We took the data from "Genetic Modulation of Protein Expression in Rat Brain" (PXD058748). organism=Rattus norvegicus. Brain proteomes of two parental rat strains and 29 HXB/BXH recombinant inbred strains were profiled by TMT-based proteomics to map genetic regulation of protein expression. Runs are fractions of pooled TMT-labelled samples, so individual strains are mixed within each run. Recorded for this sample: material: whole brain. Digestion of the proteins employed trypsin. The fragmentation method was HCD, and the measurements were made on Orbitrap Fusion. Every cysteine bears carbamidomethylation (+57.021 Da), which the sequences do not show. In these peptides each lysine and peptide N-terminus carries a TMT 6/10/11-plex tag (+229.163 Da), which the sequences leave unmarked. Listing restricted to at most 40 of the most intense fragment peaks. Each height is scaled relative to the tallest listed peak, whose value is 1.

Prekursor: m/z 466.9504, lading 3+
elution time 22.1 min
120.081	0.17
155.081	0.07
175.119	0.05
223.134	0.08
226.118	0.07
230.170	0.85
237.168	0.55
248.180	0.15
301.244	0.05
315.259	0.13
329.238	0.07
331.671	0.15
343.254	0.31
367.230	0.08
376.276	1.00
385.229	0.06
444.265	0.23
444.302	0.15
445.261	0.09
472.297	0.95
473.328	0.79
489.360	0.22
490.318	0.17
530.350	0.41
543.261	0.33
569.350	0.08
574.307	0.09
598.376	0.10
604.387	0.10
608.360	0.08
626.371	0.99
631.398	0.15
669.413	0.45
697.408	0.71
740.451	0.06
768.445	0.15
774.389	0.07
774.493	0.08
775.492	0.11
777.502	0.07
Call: LEPGAATGPK [99%]
Chemical formula: C57[13C]8H109N13[15N]2O18
Calculated monoisotopic mass: 1397.8284 Da
Cleavages seen: 9 of 9
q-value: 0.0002
Source protein: Phosphatidylinositol transfer protein, membrane-associated 2 (Pitpnm2, A0A8I6AUE0)
Species: Rattus norvegicus
Precursor neutral mass: 1397.829 Da
Stretches of unproven order: none
Interpreted peaks: 376.276 -> y1; 473.328 -> y2; 237.168 -> y2 2+; 530.350 -> y3; 631.398 -> y4; 343.254 -> b1; 472.297 -> b2; 569.350 -> b3; 626.371 -> b4; 697.408 -> b5; 768.445 -> b6; 608.360 -> b4-H2O; 315.259 -> a1; 444.302 -> a2; 598.376 -> a4; 669.413 -> a5; 740.451 -> a6; 155.081 -> int. PG; 226.118 -> int. PGA; 230.170 -> tag ion